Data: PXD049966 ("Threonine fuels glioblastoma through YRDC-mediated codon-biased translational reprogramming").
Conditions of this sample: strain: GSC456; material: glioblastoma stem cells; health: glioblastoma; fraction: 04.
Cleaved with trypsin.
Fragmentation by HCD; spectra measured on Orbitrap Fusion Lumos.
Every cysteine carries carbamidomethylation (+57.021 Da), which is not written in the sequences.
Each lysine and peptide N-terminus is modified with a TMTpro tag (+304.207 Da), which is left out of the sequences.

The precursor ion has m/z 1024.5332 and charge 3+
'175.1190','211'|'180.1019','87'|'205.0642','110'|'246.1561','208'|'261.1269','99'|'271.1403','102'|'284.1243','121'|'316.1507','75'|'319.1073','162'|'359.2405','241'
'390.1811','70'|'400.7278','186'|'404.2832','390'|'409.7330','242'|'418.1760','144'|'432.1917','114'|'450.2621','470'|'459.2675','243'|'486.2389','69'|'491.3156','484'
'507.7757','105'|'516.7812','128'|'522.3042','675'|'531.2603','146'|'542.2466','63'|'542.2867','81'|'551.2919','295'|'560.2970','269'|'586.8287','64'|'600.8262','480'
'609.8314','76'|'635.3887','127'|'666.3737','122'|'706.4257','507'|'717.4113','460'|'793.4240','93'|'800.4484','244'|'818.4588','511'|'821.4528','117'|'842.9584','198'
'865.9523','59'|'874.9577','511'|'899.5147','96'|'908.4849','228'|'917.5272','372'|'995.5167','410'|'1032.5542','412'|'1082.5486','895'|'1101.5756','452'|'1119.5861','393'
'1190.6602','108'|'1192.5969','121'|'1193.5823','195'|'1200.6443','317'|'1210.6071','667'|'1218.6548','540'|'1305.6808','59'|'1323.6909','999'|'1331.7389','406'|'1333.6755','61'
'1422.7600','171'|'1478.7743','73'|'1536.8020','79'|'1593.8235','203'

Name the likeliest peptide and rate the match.
VSPETVDSVIM[Oxidation]GNVLQSSSDAIYLAR
Match confidence: 0.99

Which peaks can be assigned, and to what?
y(1) 175.1190 | y(2) 246.1561 | y(3) 359.2405 | y(4) 522.3042 | y(5) 635.3887 | y(6) 706.4257 | y(7) 821.4528 | y(8) 908.4849 | y(9) 995.5167 | y(10) 1082.5486 | y(11) 1210.6071 | y(12) 1323.6909 | y(13) 1422.7600 | y(14) 1536.8020 | y(15) 1593.8235 | b(1) 404.2832 | b(2) 491.3156 | b(4) 717.4113 | b(5) 818.4588 | b(6) 917.5272 | b(7) 1032.5542 | b(8) 1119.5861 | b(9) 1218.6548 | b(10) 1331.7389 | b(11) 1478.7743 | y(11)-H2O 1192.5969 | y(11)-NH3 1193.5823 | y(12)-H2O 1305.6808 | b(5)-H2O 800.4484 | b(6)-H2O 899.5147 | b(8)-H2O 1101.5756 | b(9)-H2O 1200.6443 | a(9) 1190.6602 | int M[Oxidation]G 205.0642 | int IM[Oxidation] 261.1269 | int GNV 271.1403 | int TVD 316.1507 | int M[Oxidation]GN 319.1073 | int M[Oxidation]GNV 418.1760 | int IM[Oxidation]GN 432.1917 | int PETVD 542.2466